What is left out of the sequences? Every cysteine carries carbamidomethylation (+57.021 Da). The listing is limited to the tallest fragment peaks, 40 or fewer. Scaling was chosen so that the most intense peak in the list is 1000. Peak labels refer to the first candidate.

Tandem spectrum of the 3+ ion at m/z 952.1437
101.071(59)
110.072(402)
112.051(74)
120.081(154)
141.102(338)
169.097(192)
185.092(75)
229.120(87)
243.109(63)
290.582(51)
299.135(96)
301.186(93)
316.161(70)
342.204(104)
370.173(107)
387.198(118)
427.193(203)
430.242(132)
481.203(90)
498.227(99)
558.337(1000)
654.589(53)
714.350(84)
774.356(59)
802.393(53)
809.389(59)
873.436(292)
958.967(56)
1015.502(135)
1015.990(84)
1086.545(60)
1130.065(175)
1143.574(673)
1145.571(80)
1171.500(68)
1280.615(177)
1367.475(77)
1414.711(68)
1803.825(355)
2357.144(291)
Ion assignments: [(301.186, "y3 +PGK"), (558.337, "y5 +TR"), (802.393, "y7 +ED"), (873.436, "y8 +A"), (1086.545, "y10 +NV"), (1143.574, "y11 +G"), (1280.615, "y12 +H"), (714.350, "y13²⁺ +F"), (1803.825, "y16 +FND"), (958.967, "y17²⁺ +L"), (1015.502, "y18²⁺ +L"), (2357.144, "y21 +VDI"), (169.097, "b2 +AP"), (370.173, "b4 +SN"), (498.227, "b5 +Q"), (481.203, "b5-NH3"), (141.102, "a2"), (185.092, "int PS"), (243.109, "int NQ"), (299.135, "int PSN"), (427.193, "int PSNQ"), (101.071, "imm. Q"), (110.072, "imm. H"), (120.081, "imm. F")]
Candidate: APSNQVDILLFNDFHGNVAEDTRPGK (confident, 99%)
Modified residues: none | Molecular formula: C125H192N36O41 | Calculated mass: 2853.4046 Da | Matched intensity: 79% | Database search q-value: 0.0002 | From protein: 5'-nucleotidase (TPE_0395, S6A2R0) | Residues the ladder does not order: A1-P2, S3-N4, V6-I8, F11-D13, N17-V18, E20-D21, T22-R23, P24-K26

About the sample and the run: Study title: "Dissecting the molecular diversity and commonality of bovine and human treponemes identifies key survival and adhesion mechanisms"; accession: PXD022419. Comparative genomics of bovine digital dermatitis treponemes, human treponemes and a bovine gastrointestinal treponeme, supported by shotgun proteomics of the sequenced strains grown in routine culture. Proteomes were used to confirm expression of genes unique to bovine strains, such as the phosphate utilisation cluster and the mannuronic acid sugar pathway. Sample details: organism: Treponema pedis; material: cell pellet. For digestion, trypsin was used. Instrument | Q Exactive.